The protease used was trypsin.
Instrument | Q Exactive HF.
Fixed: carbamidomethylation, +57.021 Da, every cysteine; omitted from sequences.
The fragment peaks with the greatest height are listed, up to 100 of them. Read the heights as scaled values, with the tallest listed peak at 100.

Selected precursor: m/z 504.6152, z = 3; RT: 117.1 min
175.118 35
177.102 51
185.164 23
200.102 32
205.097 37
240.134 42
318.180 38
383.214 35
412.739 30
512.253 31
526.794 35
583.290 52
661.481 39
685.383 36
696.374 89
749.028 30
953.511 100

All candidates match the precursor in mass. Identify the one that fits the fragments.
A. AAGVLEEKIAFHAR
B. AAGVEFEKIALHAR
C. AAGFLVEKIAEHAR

Choice C (AAGFLVEKIAEHAR).

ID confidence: 99%
What each peak is:
y1	175.118
int(GF-CO)	177.102
b3	200.102
int(GF)	205.097
int(GFL)	318.180
y3	383.214
y7++	412.739
y4	512.253
y9++	526.794
y5	583.290
y12++	685.383
y6	696.374
y8	953.511